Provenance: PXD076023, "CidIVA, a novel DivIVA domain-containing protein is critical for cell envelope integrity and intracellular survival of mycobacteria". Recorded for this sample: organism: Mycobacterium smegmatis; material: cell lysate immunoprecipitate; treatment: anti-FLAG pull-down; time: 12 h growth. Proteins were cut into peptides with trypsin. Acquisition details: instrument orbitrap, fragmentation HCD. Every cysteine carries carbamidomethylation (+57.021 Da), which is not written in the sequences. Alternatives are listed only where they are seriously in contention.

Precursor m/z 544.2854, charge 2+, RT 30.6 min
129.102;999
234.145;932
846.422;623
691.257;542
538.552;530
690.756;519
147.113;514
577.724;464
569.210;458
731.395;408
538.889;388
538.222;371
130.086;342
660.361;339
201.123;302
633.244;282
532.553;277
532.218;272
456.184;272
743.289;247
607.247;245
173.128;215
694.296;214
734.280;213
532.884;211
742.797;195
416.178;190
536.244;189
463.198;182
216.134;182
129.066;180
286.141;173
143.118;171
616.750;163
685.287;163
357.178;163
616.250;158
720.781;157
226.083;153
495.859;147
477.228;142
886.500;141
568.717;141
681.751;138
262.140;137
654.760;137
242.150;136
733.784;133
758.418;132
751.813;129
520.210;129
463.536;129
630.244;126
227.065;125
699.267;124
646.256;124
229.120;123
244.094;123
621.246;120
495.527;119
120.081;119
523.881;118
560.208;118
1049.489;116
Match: AGLDAGLDIDK, 0.99
Modifications: none; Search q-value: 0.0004; Precursor neutral mass: 1086.556 Da
Matched peaks:
- 129.07: b2
- 129.10: y1-H2O
- 130.09: y1-NH3
- 147.11: y1
- 242.15: b3
- 262.14: y2
- 357.18: b4
- 660.36: y6
- 731.40: y7
- 846.42: y8